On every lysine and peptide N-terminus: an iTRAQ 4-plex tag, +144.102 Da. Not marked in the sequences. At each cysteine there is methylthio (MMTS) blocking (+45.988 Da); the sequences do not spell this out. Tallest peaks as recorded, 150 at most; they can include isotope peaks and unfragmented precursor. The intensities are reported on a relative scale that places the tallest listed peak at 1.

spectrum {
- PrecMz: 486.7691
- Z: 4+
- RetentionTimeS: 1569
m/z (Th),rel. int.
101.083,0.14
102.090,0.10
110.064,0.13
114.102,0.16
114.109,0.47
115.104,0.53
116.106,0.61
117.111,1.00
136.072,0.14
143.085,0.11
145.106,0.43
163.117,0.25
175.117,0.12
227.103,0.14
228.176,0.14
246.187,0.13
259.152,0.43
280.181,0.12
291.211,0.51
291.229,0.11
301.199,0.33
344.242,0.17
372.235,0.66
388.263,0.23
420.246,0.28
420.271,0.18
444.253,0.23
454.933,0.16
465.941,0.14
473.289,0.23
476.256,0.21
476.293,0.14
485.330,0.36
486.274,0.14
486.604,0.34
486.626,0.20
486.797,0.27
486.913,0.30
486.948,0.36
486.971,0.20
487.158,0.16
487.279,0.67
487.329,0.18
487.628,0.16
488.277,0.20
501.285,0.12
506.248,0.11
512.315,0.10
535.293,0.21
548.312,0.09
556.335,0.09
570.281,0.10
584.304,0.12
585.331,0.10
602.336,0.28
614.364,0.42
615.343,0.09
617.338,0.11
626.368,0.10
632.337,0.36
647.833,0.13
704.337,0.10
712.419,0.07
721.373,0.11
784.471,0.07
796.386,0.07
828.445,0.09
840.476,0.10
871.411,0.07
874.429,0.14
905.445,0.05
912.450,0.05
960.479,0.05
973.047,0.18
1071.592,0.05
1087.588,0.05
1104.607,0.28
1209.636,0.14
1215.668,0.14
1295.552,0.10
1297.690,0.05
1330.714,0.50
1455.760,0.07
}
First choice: NLIEPEEAKPDEK
Confidence in the match: 99%
Could also be: nothing close
Molecular formula: C77[13C]9H142N19[15N]3O28; Theoretical neutral mass: 1943.0577 Da; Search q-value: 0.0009; Precursor neutral mass: 1943.047 Da
Peak assignments:
- 117.111: reporter ion
- 372.235: b_2+
- 116.106: reporter ion
- 115.104: reporter ion
- 291.211: y_1+
- 1330.714: y_9+
- 114.109: reporter ion
- 259.152: b_1+
- 614.364: b_4+
- 632.337: y_4+
- 1104.607: y_7+
- 444.253: y_5-NH3++
- 535.293: y_3+
- 344.242: a_2+
- 114.102: reporter ion
- 1215.668: y_8-H2O+
- 617.338: y_8++
- 721.373: y_10-H2O++
- 1087.588: y_7-NH3+

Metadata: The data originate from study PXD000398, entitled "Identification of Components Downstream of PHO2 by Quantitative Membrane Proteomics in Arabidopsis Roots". The sample material stems from Arabidopsis thaliana. Sample details: material: root; fraction: SCX fraction 48. Proteins were proteolysed with trypsin. The instrument in this experiment was TripleTOF 5600.